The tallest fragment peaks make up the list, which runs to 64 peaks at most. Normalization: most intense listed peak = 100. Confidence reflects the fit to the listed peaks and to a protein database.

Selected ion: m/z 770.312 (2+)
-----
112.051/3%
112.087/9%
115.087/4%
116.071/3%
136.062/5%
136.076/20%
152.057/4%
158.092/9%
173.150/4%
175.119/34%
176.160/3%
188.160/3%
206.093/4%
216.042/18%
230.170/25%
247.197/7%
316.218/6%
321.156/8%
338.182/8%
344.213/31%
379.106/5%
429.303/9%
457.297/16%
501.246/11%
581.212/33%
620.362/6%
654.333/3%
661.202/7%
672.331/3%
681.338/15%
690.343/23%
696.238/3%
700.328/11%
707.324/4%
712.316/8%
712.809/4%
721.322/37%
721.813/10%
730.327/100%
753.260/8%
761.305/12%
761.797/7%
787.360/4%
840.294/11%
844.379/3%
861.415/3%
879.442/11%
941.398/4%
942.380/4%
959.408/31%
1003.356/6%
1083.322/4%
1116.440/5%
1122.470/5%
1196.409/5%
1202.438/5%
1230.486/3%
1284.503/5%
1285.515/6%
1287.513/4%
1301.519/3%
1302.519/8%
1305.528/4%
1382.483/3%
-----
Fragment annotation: 175.12 = y(1), 338.18 = y(2), 581.21 = y(3), 696.24 = y(4), 753.26 = y(5), 840.29 = y(6), 1083.32 = y(7), 1196.41 = y(8), 344.21 = b(1), 457.30 = b(2), 700.33 = b(3), 787.36 = b(4), 844.38 = b(5), 959.41 = b(6), 1202.44 = b(7), 158.09 = y(1)-NH3, 321.16 = y(2)-NH3, 941.40 = b(6)-H2O, 942.38 = b(6)-NH3, 316.22 = a(1), 429.30 = a(2), 672.33 = a(3), 721.32 = precursor-H3PO4^2, 761.31 = precursor-H2O^2, 761.80 = precursor-NH3^2, 112.09 = immonium R-NH3, 136.08 = immonium Y, 216.04 = immonium Y(ph), 230.17 = whole tag
Best hit: [+229.1629]-NLY[+79.9663]SGDY[+79.9663]YR (0.99)
Monoisotopic mass: 1538.6047 Da
Share of listed intensity explained: 56%
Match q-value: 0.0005
Protein: Discoidin domain-containing receptor 2 (DDR2, Q16832)
Species: Homo sapiens
Observed mass: 1538.609 Da

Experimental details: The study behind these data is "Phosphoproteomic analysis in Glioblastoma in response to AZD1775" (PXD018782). Source species: Homo sapiens. The sample: strain: patient-derived xenograft line GBM22; material: glioblastoma xenograft tumour tissue; health: glioblastoma; method: TMT6plex labelling. Proteolysis was carried out with trypsin. Fragmentation type: HCD.